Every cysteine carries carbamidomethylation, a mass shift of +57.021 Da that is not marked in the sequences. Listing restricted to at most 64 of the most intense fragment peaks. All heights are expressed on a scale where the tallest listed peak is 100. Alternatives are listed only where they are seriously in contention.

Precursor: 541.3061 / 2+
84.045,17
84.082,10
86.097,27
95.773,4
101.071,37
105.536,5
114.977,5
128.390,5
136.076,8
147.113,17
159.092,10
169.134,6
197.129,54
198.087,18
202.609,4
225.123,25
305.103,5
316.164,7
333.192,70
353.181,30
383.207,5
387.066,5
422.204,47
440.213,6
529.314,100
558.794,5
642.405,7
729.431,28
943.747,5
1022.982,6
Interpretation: [Gln->pyro-Glu]-QLQSLPVWK
Estimated probability: 99%
PTMs: cyclisation to pyroglutamate on the N-terminus | Formula: C52H80N12O13 | Theoretical neutral mass: 1080.5968 Da
Explained peaks: 147.113 y1, 333.192 y2, 529.314 y4, 729.431 y6, 225.123 b2, 353.181 b3, 440.213 b4, 316.164 y2-NH3, 422.204 b4-H2O, 84.045 a1, 197.129 a2, 383.207 int. PVW, 84.082 immonium K-NH3, 86.097 immonium L/I, 101.071 immonium Q, 159.092 immonium W

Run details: The sample analysed here came from Verticillium dahliae JR2. Mycelium grown 72 h in potato dextrose medium; lysate GFP-Trap pull-down, glycine elution, chloroform-methanol precipitation, RapiGest, trypsin digestion, StageTip cleanup; nanoLC on PepMap C18 50 cm column, Q Exactive HF, HCD, label-free quantification. The sample: strain: JR2; material: mycelium; medium: potato dextrose medium; time: 72 h growth; extract: GFP-Trap affinity pull-down. Cleavage enzyme: trypsin. Spectra from Q Exactive HF. These are deconvoluted peaks, so an ion of higher charge, the precursor included, can appear at its 1+ m/z.